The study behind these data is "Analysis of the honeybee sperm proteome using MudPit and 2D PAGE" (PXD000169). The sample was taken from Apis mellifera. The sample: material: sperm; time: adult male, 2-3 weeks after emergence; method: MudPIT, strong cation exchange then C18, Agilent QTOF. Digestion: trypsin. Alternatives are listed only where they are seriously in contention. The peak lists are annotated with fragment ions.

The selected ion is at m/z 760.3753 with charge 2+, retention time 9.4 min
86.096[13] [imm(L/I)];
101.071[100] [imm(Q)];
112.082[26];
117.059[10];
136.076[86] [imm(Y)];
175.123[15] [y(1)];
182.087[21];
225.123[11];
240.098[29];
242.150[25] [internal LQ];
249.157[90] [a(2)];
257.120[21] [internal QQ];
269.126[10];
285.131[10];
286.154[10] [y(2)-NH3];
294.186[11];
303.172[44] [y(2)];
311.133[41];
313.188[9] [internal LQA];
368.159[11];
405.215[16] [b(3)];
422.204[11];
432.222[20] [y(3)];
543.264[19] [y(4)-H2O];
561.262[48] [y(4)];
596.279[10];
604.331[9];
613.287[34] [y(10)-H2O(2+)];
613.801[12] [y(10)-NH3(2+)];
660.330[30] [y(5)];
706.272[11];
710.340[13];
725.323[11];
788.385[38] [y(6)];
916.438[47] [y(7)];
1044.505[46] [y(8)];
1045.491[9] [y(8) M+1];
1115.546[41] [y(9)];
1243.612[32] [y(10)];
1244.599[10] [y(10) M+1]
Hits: {"YLQAQQQVEEQR": "secure"}
Elemental formula: C64H102N20O23
Mass error: -4.4 ppm
Explained intensity: 77%
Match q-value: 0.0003
Species: Apis mellifera
Observed mass: 1518.736 Da